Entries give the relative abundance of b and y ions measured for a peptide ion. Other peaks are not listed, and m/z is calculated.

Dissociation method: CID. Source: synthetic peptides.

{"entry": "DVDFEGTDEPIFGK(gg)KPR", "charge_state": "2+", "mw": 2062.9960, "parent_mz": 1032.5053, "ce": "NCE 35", "x": [330.130, 400.267, 477.198, 528.819, 593.341, 606.241, 642.405, 650.854, 663.262, 699.426, 701.378, 729.889, 764.310, 794.410, 846.494, 867.944, 879.337, 896.923, 925.458, 945.449, 959.578, 974.992, 1008.379, 1056.631, 1185.674, 1218.516, 1300.701, 1365.584, 1401.749, 1458.770, 1587.812, 1664.744, 1792.839], "y": [4.00, 9.00, 3.00, 6.00, 6.00, 8.00, 7.00, 2.00, 3.00, 40.99, 5.00, 41.99, 5.00, 8.00, 43.99, 41.99, 6.00, 1.00, 10.00, 1.00, 5.00, 16.00, 7.00, 100.00, 66.02, 3.00, 21.00, 3.00, 7.00, 23.00, 6.00, 3.00, 5.00], "ann": ["b3", "y3", "b4", "y8 2+", "y9 2+", "b5", "y4", "y10 2+", "b6", "y5", "y11 2+", "y12 2+", "b7", "y13 2+", "y6", "y14 2+", "b8", "b15 2+", "y15 2+", "b16 2+", "y7", "y16 2+", "b9", "y8", "y9", "b11", "y10", "b12", "y11", "y12", "y13", "b14", "b15"]}

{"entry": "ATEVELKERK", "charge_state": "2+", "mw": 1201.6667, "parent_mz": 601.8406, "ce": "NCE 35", "x": [302.135, 303.214, 337.221, 401.203, 432.257, 451.277, 515.798, 528.788, 530.246, 560.352, 566.322, 643.330, 673.436, 771.425, 802.478, 900.467, 901.547, 1030.589, 1056.568], "y": [11.63, 32.57, 4.65, 11.63, 37.21, 53.47, 58.15, 100.00, 20.94, 48.83, 34.89, 11.63, 65.14, 6.98, 74.41, 30.22, 37.21, 18.60, 25.59], "ann": ["b3", "y2", "y5 2+", "b4", "y3", "y7 2+", "y8 2+", "b9 2+", "b5", "y4", "y9 2+", "b6", "y5", "b7", "y6", "b8", "y7", "y8", "b9"]}

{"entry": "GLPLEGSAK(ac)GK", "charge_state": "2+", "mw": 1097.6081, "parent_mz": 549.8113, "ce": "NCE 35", "x": [204.134, 374.240, 381.250, 445.277, 464.759, 510.292, 532.309, 567.314, 589.330, 654.346, 718.373, 725.383, 895.488, 928.510], "y": [1.00, 1.00, 1.00, 1.00, 100.00, 7.00, 2.00, 1.00, 8.00, 1.00, 4.00, 1.00, 3.00, 4.00], "ann": ["y2", "y3", "b4", "y4", "y9 2+", "b5", "y5", "b6", "y6", "b7", "y7", "b8", "b9", "y9"]}